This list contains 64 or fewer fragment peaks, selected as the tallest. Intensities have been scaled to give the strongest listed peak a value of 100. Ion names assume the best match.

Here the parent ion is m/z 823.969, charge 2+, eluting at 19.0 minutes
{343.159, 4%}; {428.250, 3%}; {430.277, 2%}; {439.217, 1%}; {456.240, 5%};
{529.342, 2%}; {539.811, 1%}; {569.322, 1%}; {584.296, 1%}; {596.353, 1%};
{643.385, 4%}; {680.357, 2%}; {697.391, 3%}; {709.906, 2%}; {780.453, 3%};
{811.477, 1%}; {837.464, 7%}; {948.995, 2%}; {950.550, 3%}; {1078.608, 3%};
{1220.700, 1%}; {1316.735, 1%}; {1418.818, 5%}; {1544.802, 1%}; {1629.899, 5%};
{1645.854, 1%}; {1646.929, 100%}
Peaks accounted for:
b3+	343.16
a4+	428.25
y4+	430.28
b4-NH3+	439.22
b4+	456.24
y5+	529.34
y10++	539.81
b5+	569.32
y11++	596.35
y6+	643.39
b6-NH3+	680.36
b6+	697.39
y13++	709.91
y7+	780.45
y8+	837.46
y9+	950.55
y10+	1078.61
b12+	1316.74
y13+	1418.82
precursor+	1646.93
Likeliest peptide: IDNLIQLGHNVVVGR
Conf.: 99%
Other candidates: none in contention
Modified residues: none; Cleavages seen: 11 of 14; From protein: UDP-3-O-acylglucosamine N-acyltransferase (lpxD, B2UND2); Protein positions: 235-249; Observed mass: 1645.923 Da

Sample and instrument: In terms of species, the sample is from Akkermansia muciniphila ATCC BAA-835. Conditions of this sample: strain: ATCC BAA-835; treatment: monoculture; medium: BHI base medium; material: cell pellet; time: 24 h. Protease for the digest: trypsin. MS instrument: timsTOF Pro.